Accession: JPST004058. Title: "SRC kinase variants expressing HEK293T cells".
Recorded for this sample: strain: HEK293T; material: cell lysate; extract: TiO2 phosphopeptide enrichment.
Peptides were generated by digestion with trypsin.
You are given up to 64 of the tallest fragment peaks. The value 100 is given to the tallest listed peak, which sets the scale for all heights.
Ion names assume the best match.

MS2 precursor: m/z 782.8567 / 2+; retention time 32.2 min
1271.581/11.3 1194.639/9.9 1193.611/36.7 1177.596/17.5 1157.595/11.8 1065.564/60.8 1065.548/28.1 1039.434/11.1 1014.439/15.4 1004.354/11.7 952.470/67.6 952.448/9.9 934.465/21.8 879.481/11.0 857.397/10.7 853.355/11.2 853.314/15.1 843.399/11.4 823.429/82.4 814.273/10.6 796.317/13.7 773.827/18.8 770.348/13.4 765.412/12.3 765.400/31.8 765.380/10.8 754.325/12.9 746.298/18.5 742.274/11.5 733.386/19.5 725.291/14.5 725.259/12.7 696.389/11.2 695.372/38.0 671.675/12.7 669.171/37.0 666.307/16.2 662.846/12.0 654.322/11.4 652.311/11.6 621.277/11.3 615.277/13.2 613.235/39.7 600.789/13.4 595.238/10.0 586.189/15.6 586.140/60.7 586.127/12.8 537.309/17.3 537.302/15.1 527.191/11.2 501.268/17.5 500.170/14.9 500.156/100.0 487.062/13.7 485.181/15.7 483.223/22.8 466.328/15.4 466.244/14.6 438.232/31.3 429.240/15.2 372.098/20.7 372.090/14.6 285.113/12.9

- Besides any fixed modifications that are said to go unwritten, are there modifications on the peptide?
  Yes, the peptide is modified: phosphorylation on Y1.

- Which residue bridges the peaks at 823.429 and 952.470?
  Measured gap 129.041 versus residue mass 129.043: a match to glutamate (E).

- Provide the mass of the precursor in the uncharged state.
  Applying (m/z − 1.00728) × 2 yields 1563.699 Da.

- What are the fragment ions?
  372.098  b2
438.232  y4
500.156  b3
537.302  y5
595.238  b4-H2O
613.235  b4
695.372  y7
725.259  b5-NH3
742.274  b5
823.429  y9
853.314  b7-NH3
934.465  y10-H2O
952.470  y10
1065.564  y11
1193.611  y12

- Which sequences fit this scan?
    Y[Phospho]QQLEGAGTVFGSK, confident

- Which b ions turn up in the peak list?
  b2, b3, b4 and b5.